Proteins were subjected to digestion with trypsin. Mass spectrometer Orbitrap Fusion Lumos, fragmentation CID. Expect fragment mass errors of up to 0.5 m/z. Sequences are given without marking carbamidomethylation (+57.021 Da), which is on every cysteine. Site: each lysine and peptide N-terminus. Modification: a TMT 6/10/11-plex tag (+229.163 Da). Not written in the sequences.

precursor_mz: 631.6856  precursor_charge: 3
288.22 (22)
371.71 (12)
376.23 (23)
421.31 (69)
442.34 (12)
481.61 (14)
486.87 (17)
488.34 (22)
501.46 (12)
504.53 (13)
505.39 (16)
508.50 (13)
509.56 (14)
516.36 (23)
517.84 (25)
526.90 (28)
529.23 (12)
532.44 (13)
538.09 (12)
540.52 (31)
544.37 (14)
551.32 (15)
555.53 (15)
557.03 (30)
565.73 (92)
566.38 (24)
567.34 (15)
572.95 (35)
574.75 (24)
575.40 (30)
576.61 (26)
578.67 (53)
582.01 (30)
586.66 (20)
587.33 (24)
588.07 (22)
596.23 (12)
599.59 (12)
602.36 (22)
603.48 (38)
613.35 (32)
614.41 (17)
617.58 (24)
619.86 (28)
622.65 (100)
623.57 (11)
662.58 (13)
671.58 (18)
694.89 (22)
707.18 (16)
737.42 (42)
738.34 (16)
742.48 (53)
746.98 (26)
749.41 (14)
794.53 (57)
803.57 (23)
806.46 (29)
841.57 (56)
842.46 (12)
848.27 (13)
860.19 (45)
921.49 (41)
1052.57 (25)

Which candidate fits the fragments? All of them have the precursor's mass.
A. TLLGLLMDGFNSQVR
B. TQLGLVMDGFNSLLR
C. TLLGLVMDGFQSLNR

TQLGLVMDGFNSLLR, listed as B. b and y ions matched in the spectrum: 4 for A, 11 for B and 3 for C.

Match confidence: high
Ion assignments:
mz,ion
288.22,y2
488.34,y4
602.36,y5
749.41,y6
806.46,y7
921.49,y8
1052.57,y9
526.90,y9²⁺
742.48,b5
841.57,b6
486.87,b7²⁺
572.95,b9²⁺
746.98,b12²⁺
803.57,b13²⁺
860.19,b14²⁺
794.53,b13-H2O²⁺
544.37,a3 or b8²⁺
842.46,b6 13C